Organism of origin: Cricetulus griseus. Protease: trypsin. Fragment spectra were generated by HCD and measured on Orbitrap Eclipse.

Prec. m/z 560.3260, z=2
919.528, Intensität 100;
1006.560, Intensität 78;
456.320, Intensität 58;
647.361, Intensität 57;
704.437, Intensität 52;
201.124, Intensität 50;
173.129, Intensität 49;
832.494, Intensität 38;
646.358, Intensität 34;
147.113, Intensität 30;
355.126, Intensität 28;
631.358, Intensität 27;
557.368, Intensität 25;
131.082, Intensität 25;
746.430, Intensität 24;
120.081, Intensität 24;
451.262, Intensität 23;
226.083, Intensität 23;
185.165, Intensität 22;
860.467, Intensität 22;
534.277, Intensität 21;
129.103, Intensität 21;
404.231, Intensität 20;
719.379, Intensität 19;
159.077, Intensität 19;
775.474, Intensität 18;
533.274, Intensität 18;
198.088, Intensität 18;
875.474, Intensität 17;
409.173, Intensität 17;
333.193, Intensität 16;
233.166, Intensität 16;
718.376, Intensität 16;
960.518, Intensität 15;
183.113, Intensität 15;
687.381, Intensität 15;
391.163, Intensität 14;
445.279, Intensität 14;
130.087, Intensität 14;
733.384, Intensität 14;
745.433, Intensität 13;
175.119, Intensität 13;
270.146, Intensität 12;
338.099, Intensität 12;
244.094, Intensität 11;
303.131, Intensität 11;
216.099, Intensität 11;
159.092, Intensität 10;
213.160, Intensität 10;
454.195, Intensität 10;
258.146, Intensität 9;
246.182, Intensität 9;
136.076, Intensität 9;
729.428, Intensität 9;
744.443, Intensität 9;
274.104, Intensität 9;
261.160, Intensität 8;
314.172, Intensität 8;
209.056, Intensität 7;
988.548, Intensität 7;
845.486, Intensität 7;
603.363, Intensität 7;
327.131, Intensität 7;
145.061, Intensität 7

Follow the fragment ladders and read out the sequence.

For the precursor at m/z 560.3260 in charge state 2+, the neutral mass is 1118.637 Da.

Starting from water plus a proton (19.018), the y series reads from the C-terminus:
y1 147.113: +128.095 = K
y2 246.182: +99.069 = V
y4 456.320: +210.138 = a gap that could be L/I + P
y5 557.368: +101.048 = T
y6 704.437: +147.069 = F
y7 775.474: +71.037 = A
y8 832.494: +57.020 = G
y9 919.528: +87.034 = S
y10 1006.560: +87.032 = S
Intact peptide (MH+) less the final y ion: 113.08 = L/I

These singly charged ions give only part of the sequence: LSSGAFT<210.138>VK. Each L may be isoleucine.

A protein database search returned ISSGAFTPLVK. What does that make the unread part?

PL accounts for the 210.138 gap (calc. 210.137).
Total: 1118.634 Da calculated, 1118.637 Da from the precursor.

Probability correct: 0.99
Peak identities: 147.113 (y1) | 246.182 (y2) | 456.320 (y4) | 557.368 (y5) | 704.437 (y6) | 775.474 (y7) | 832.494 (y8) | 919.528 (y9) | 1006.560 (y10) | 201.124 (b2) | 129.103 (y1-H2O) | 130.087 (y1-NH3) | 451.262 (y9-H2O^2) | 988.548 (y10-H2O) | 183.113 (b2-H2O) | 270.146 (b3-H2O) | 173.129 (a2) | 145.061 (internal-SG) | 185.165 (internal-LV-CO) | 198.088 (internal-SGA-H2O) | 213.160 (internal-LV) | 216.099 (internal-SGA) | 303.131 (internal-SSGA) | 120.081 (imm F)
Probably co-isolated: SADTLWGIQK, 2+, precursor 559.80. Ions: 159.077 (b2) | 274.104 (b3) | 445.279 (y4) | 631.358 (y5) | 744.443 (y6) | 845.486 (y7) | 960.518 (y8)